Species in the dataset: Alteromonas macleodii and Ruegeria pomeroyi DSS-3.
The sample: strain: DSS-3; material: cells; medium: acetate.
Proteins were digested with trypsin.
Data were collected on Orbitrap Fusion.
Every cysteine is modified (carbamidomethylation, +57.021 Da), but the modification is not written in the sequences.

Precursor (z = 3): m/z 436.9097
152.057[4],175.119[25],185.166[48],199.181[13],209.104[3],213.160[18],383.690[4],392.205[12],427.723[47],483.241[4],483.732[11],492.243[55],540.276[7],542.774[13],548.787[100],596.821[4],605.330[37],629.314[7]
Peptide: VLIEAHSGGNRR [0.99]
Elemental formula: C54H93N21O17
Theoretical neutral mass: 1307.7058 Da
Error: +1.1 ppm
Intensity explained: 93%
Backbone bonds with an ion: 6 of 11
Precursor neutral mass: 1307.707 Da
Stretches of unproven order: H6-R11
Ions assigned: 175.119 (y1+); 185.166 (a2+); 209.104 (int. AH); 213.160 (b2+); 383.690 (y7-NH3++); 392.205 (y7++); 427.723 (y8++); 483.241 (y9-H2O++); 483.732 (y9-NH3++); 492.243 (y9++); 540.276 (y10-NH3++); 548.787 (y10++); 596.821 (y11-NH3++); 605.330 (y11++); 629.314 (y6-NH3+)